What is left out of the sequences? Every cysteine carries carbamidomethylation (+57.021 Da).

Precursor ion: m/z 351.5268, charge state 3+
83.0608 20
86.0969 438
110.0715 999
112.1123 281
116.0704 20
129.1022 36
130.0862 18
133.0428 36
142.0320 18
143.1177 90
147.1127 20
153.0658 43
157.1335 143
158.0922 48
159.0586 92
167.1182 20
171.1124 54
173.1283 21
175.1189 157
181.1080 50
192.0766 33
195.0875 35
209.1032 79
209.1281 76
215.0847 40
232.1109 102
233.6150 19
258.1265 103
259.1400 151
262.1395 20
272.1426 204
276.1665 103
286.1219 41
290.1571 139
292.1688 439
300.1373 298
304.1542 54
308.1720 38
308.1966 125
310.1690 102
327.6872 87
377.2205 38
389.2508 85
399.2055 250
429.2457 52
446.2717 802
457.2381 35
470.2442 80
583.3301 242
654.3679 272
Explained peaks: immonium L/I (86.0969), immonium H (110.0715), a1 (112.1123), immonium C(cam) (133.0428), VA-CO internal (143.1177), y1-NH3 (158.0922), VA internal (171.1124), y1 (175.1189), AH-CO internal (181.1080), HG internal (195.0875), AH internal (209.1032), y2-NH3 (259.1400), a2 (272.1426), y2 (276.1665), y5²⁺ (292.1688), b2 (300.1373), b5²⁺ (304.1542), VAH internal (308.1720), y6²⁺ (327.6872), y7²⁺ (377.2205), y3 (389.2508), b3 (399.2055), y4-NH3 (429.2457), y4 (446.2717), y8²⁺ (457.2381), b4 (470.2442), y5 (583.3301), y6 (654.3679)
Candidate: (+26.02)-LCVAHGITR
Probability: 0.90
Other possibilities: none in contention
Bond coverage: 8 of 8
Observed mass: 1051.559 Da

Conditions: The sample was sourced from Rattus norvegicus. Recorded for this sample: method: nanoLC-MS/MS, data-dependent acquisition, label-free. Digestion: trypsin.